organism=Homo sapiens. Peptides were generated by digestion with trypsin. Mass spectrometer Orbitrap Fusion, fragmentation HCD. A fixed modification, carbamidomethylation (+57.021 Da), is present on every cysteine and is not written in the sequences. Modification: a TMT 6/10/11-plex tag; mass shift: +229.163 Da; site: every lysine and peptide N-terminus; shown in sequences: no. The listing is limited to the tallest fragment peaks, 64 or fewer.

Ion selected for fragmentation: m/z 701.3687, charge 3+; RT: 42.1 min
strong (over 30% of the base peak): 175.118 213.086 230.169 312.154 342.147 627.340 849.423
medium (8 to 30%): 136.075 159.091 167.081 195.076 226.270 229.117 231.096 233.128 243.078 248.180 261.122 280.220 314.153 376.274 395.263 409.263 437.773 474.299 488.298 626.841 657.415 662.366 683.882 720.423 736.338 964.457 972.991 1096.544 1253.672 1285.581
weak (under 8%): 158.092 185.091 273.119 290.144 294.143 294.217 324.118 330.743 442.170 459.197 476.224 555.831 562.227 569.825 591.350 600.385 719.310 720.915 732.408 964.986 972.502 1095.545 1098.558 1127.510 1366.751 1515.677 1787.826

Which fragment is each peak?
mz,ion
175.12,y1
290.14,y2
476.22,y3
736.34,y5
849.42,y6
964.46,y7
1127.51,y8
1285.58,y10
1515.68,y12
294.22,b1++
409.26,b3++
437.77,b4++
488.30,b5++
569.83,b6++
1253.67,b7
627.34,b7++
1366.75,b8
683.88,b8++
732.41,b9++
158.09,y1-NH3
273.12,y2-NH3
459.20,y3-NH3
719.31,y5-NH3
213.09,int(TE-H2O)
229.12,int(DL)
231.10,int(TE)
233.13,int(PY-CO)
261.12,int(PY)
562.23,int(PYWD)
136.08,Imm-Y
159.09,Imm-W
230.17,intact tag

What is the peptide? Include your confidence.
  KTEGTYDLPYWDR 99%

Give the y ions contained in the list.
y1, y2, y3, y5, y6, y7, y8, y10 and y12.